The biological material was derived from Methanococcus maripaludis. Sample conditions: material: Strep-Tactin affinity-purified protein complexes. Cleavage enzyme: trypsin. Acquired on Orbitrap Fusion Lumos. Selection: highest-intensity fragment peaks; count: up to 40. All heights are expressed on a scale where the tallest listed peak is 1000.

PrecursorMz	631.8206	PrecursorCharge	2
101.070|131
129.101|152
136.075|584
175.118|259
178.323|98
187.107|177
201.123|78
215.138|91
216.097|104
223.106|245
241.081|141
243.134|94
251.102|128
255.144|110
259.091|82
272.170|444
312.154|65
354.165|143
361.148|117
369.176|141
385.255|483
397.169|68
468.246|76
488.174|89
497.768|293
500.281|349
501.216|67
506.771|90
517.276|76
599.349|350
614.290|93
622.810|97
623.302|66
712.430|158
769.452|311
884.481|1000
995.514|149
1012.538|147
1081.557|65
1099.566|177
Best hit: YSQN(deam)GLVDIPR (99%)
Modifications: deamidation on N4
Monoisotopic mass: 1261.6303 Da
Matched intensity: 77%
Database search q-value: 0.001
Protein match: ATP-dependent DNA helicase Hel308 (hel308, A0A8T4H350)
Location: 355-365
Species: Methanococcus maripaludis
Precursor neutral mass: 1261.627 Da
Assignments: 101.07 immonium Q, 136.08 immonium Y, 175.12 y1, 216.10 internal SQ, 223.11 a2, 251.10 b2, 255.14 y2-NH3, 272.17 y2, 361.15 b3-H2O, 385.26 y3, 497.77 y9-H2O++, 500.28 y4, 506.77 y9++, 599.35 y5, 622.81 precursor-H2O++, 623.30 precursor-NH3++, 712.43 y6, 769.45 y7, 884.48 y8, 995.51 y9-NH3, 1012.54 y9, 1081.56 y10-H2O, 1099.57 y10